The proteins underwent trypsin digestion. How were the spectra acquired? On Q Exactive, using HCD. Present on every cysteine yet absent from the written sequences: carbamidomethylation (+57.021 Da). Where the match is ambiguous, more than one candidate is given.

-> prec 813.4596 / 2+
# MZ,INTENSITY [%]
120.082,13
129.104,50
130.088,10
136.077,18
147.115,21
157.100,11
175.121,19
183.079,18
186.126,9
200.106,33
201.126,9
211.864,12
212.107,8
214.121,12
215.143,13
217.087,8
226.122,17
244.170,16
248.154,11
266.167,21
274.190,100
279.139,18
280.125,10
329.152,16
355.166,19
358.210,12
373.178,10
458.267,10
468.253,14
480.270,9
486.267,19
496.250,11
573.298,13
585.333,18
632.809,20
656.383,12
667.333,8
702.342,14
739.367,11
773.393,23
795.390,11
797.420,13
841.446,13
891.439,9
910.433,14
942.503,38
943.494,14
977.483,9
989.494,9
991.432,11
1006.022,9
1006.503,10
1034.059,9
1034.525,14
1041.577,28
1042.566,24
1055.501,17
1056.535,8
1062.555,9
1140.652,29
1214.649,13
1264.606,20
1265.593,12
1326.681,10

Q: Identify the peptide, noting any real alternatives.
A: GVDTLVVTNAAGGLNPK
Certainty: 0.99

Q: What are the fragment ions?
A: 129.104 a2; 942.503 y10; 200.106 AAG internal; 1140.652 y12; 1041.577 b11; 147.115 y1; 486.267 b5; 355.166 b4-H2O; 585.333 b6; 244.170 y2; 468.253 b5-H2O; 358.210 y3; 656.383 y7; 157.100 b2; 130.088 y1-NH3; 373.178 b4; 458.267 a5